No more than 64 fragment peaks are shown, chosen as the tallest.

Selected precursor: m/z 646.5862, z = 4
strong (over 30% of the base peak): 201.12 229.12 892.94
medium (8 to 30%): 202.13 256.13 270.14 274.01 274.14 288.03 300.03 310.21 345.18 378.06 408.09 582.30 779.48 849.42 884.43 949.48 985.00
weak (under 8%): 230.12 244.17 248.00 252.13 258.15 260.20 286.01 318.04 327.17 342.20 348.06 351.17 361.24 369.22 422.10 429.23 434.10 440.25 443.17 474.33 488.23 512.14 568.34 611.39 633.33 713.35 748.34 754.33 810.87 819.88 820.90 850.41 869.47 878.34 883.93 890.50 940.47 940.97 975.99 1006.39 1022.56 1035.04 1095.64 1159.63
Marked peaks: 201.12 a_2; 229.12 b_2; 256.13 int. SSV-H2O; 260.20 y_2; 274.14 int. SSV; 342.20 b_3; 345.18 int. SSVA; 361.24 y_3; 429.23 b_4; 474.33 y_4; 611.39 y_5; 633.33 y_17(3+); 779.48 y_7; 820.90 y_14(2+); 849.42 y_15(2+); 883.93 y_16-H2O(2+); 884.43 y_16-NH3(2+); 890.50 y_8-NH3; 892.94 y_16(2+); 940.47 y_17-H2O(2+); 940.97 y_17-NH3(2+); 949.48 y_17(2+); 975.99 y_18-H2O(2+); 985.00 y_18(2+); 1022.56 y_9; 1159.63 y_10
Proposed sequence: DLLSSVALSGTNHEHDQPAHLTLK
P(correct): 0.99
Chemical formula: C111H179N33O38
Theoretical neutral mass: 2582.3089 Da
Error: +2.6 ppm
Share of listed intensity explained: 59%
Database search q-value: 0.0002
Protein: Electron transfer flavoprotein-ubiquinone oxidoreductase, mitochondrial (Etfdh, Q6UPE1)
Protein positions: 516-539
Species: Rattus norvegicus
Order not fixed by the main ion series: D1-L2, S5-V6, T11-E14, D16-Q17, P18-A19, L23-K24

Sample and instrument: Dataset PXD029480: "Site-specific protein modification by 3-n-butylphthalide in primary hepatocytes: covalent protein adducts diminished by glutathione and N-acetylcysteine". Organism(s): Rattus norvegicus. Digest: trypsin. The spectra were recorded on Q Exactive HF-X.